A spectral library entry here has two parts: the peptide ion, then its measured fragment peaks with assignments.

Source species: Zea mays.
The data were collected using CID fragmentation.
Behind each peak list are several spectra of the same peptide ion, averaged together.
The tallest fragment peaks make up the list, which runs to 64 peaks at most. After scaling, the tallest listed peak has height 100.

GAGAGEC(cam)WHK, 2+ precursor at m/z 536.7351
* peak 270.106 I=4
* peak 284.170 I=10 y2
* peak 290.076 I=3 int(EC(cam))
* peak 324.137 I=8 int(WH)
* peak 398.681 I=3
* peak 408.668 I=8 y6 2+
* peak 409.174 I=7 y6 2+ isotope
* peak 423.189 I=3
* peak 426.167 I=3
* peak 442.164 I=5
* peak 444.189 I=5 y7 2+
* peak 444.696 I=5 y7 2+ isotope
* peak 455.178 I=6
* peak 463.686 I=5 b9 2+
* peak 470.205 I=3
* peak 470.245 I=8 y3
* peak 472.254 I=4
* peak 472.698 I=26 y8 2+
* peak 484.171 I=6 int(C(cam)WH)
* peak 504.296 I=4
* peak 507.181 I=3
* peak 508.214 I=7 y9 2+
* peak 519.205 I=13
* peak 528.223 I=5 precursor-NH3 2+
* peak 529.253 I=16
* peak 539.264 I=5
* peak 542.196 I=4
* peak 554.226 I=3
* peak 555.065 I=4
* peak 571.263 I=3
* peak 607.271 I=3
* peak 608.278 I=4
* peak 613.210 I=3 int(EC(cam)WH)
* peak 630.273 I=20 y4
* peak 631.267 I=4 y4 isotope
* peak 633.307 I=4
* peak 633.324 I=4
* peak 637.832 I=3
* peak 642.240 I=7
* peak 647.303 I=4
* peak 661.234 I=3
* peak 670.235 I=4
* peak 688.247 I=6
* peak 695.288 I=8
* peak 741.275 I=4
* peak 741.375 I=4
* peak 759.313 I=20 y5
* peak 761.310 I=9
* peak 762.326 I=4
* peak 771.256 I=3
* peak 798.325 I=14 y6-H2O
* peak 816.332 I=100 y6
* peak 840.354 I=3
* peak 857.369 I=4
* peak 858.373 I=7
* peak 869.352 I=4 y7-H2O
* peak 875.419 I=6
* peak 887.365 I=18 y7
* peak 909.349 I=4
* peak 926.326 I=9 b9
* peak 926.372 I=9 y8-H2O
* peak 944.394 I=47 y8
* peak 954.372 I=3
* peak 972.406 I=5
Chance of being right: 0.99